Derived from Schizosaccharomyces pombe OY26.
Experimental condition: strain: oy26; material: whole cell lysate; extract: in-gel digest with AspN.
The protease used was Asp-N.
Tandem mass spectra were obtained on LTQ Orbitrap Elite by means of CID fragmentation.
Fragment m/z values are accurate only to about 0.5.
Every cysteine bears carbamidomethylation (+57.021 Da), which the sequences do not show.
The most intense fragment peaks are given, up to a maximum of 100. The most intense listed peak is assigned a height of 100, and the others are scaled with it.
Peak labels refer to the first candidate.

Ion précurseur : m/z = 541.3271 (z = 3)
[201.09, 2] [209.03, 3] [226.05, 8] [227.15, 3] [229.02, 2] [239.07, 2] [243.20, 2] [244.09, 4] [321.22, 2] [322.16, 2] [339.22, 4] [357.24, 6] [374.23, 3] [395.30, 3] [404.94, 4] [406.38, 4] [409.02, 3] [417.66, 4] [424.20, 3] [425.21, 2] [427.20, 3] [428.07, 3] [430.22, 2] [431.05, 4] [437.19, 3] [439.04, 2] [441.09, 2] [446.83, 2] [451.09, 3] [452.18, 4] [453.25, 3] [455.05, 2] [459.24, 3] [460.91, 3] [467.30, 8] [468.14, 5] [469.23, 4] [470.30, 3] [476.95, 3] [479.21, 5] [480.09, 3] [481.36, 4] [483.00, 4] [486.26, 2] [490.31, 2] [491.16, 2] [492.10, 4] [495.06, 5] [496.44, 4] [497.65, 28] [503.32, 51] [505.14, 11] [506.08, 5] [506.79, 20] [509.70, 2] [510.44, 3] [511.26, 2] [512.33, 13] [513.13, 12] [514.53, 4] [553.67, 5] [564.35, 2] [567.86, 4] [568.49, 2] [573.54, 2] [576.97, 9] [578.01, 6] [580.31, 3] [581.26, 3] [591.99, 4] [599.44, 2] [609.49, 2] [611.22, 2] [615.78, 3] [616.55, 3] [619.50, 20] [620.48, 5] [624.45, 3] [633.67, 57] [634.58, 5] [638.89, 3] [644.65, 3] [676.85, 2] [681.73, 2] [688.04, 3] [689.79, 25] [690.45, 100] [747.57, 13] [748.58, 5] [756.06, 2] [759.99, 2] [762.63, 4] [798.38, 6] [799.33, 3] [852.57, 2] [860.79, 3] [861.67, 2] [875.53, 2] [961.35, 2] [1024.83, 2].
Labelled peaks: 339.22 [b3-H2O]; 357.24 [b3]; 497.65 [b12^3+ or y12-NH3^3+]; 503.32 [y12^3+]; 512.33 [y8^2+]; 576.97 [y9^2+]; 599.44 [b5]; 619.50 [y5]; 620.48 [y5 13C]; 633.67 [y10^2+]; 689.79 [y11^2+]; 747.57 [y6]; 748.58 [y6 13C]; 875.53 [b7]
Putative IDs:
1) DKLLEYLKIRFAL (prob. 99%)
PTMs: none | Monoisotopic mass: 1620.9603 Da | Precursor mass error: -0.5 ppm | Intensity explained: 37% | Bonds covered: 7 of 12 | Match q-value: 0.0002 | Measured neutral mass: 1620.959 Da